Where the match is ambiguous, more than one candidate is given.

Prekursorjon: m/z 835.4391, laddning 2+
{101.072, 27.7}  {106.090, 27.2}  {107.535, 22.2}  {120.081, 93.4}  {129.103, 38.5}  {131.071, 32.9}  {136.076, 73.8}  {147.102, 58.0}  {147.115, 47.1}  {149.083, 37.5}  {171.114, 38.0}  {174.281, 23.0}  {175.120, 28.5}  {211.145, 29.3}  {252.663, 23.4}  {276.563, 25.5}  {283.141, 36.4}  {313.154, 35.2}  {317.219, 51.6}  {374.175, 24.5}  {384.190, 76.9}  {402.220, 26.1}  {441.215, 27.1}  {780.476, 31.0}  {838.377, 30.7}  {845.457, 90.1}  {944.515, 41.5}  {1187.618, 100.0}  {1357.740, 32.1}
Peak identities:
- 147.115: y1 +K
- 317.219: y3 +GL
- 845.457: y8
- 944.515: y9 +V
- 1187.618: y11 +DQ
- 1357.740: y13 +AV
- 313.154: b3 +TPN
- 384.190: b4 +A
- 129.103: y1-H2O
- 171.114: a2
- 283.141: int(PNA)
- 101.072: Q immonium
Proposed sequence: TPNAVDQVGGWLN[Deamidated]GLK
Confidence in the match: 85%
Next best: none of these (prob. 15%)
PTMs: deamidation on N13
Calculated monoisotopic mass: 1668.8471 Da
Error: +9.9 ppm
Matched intensity: 50%
Cleavages seen: 7 of 15
Species: Saccharomyces cerevisiae

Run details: Source species: Saccharomyces cerevisiae. Experimental condition: material: mitochondria; genotype: fmp40 deletion; method: Orbitrap Exploris 480, DDA positive mode. The peptides come from proteins digested with trypsin. Fragmentation type: HCD.